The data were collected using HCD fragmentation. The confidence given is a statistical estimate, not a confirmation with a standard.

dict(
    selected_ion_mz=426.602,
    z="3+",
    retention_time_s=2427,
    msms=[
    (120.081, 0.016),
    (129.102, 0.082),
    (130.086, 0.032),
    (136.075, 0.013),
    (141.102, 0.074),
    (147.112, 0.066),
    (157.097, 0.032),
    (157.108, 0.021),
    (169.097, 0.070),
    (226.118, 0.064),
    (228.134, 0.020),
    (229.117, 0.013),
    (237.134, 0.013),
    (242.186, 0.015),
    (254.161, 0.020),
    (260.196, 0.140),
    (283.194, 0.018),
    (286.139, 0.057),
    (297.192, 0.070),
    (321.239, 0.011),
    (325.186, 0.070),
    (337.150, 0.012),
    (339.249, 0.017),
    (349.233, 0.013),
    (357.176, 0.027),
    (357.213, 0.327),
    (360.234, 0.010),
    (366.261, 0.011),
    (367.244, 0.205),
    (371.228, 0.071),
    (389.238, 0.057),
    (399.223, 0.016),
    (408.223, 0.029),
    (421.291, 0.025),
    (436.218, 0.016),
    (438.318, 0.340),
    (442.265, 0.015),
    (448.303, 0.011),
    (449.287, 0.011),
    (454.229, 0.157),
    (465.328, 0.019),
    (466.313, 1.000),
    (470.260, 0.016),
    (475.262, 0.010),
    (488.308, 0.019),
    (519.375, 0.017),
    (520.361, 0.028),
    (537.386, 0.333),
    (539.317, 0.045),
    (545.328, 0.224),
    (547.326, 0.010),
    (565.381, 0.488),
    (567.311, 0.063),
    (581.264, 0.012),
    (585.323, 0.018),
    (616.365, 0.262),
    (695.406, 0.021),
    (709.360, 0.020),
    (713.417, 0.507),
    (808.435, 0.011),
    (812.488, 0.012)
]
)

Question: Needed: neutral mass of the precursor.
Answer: 1276.784 Da, from (m/z − 1.00728) × 3.

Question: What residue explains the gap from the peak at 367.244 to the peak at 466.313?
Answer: gap=99.069; residue=valine (V); residue mass=99.068

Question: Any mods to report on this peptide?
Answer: No reportable modification.

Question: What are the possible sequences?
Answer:
  RPIVVPAGVELK [99%]

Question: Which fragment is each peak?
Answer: 129.102 y1-H2O; 130.086 y1-NH3; 141.102 internal PA-CO; 147.112 y1; 157.097 internal GV; 169.097 internal PA; 226.118 internal PAG; 228.134 internal AGV; 229.117 internal VE; 237.134 b2-NH3; 242.186 y2-H2O; 254.161 b2; 260.196 y2; 283.194 b5 2+; 286.139 internal GVE; 325.186 internal VPAG; 339.249 a3; 349.233 b3-H2O; 357.176 internal AGVE; 357.213 y7 2+; 367.244 b3; 371.228 y3-H2O; 389.238 y3; 399.223 internal GVEL; 438.318 a4; 448.303 b4-H2O; 449.287 b4-NH3; 454.229 internal PAGVE; 466.313 b4; 488.308 y4; 537.386 a5; 545.328 y5; 565.381 b5; 567.311 internal PAGVEL; 616.365 y6; 695.406 y7-H2O; 713.417 y7; 812.488 y8

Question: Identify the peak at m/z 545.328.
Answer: The ion y5 gives the peak at m/z 545.328; it corresponds to the last 5 residues (GVELK), charge 1+.

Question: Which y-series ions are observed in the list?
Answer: y1, y2, y3, y4, y5, y6, y7 and y8.

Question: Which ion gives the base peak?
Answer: For m/z 466.313, the assignment is b4: the first 4 residues (RPIV), charge 1+.

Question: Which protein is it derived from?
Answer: NAD kinase (NADK, O95544), residues 356 to 367.